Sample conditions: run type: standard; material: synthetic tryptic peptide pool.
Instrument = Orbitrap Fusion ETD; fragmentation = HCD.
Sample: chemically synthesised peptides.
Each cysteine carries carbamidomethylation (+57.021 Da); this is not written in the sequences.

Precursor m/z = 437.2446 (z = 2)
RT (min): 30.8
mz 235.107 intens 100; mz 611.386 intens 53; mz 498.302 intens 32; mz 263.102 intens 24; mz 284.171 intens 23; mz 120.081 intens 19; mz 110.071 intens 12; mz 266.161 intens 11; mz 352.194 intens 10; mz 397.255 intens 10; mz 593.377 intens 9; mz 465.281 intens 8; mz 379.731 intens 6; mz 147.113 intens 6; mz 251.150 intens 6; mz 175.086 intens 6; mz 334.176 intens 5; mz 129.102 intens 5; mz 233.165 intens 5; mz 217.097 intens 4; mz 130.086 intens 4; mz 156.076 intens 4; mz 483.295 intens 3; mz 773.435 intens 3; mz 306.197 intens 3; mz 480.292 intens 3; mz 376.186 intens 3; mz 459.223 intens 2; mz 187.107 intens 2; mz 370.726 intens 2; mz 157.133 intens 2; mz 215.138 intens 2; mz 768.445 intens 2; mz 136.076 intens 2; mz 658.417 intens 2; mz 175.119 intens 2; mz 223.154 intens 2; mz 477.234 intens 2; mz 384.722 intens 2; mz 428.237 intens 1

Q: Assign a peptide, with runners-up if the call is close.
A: DFLTLHK (99%)

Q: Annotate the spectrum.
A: 110.071: H immonium | 120.081: F immonium | 129.102: y1-H2O | 130.086: y1-NH3 | 147.113: y1 | 215.138: internal-LT | 223.154: internal-LH-CO | 235.107: a2 | 251.150: internal-LH | 263.102: b2 | 266.161: y2-H2O | 284.171: y2 | 306.197: y5++ | 352.194: internal-TLH | 370.726: y6-H2O++ | 376.186: b3 | 379.731: y6++ | 397.255: y3 | 428.237: precursor-H2O++ | 459.223: b4-H2O | 465.281: internal-LTLH | 477.234: b4 | 480.292: y4-H2O | 498.302: y4 | 593.377: y5-H2O | 611.386: y5

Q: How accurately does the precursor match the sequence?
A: The theoretical value, m/z 437.2451, yields a relative error of -1.1 ppm.

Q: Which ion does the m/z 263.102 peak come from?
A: The ion at m/z 263.102 is b2, corresponding to the first 2 residues (DF), charge 1+.

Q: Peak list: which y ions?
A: y1, y2, y3, y4, y5 and y6.

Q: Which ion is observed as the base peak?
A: mz=235.107; ion=a2; description=the first 2 residues (DF), charge 1+, minus CO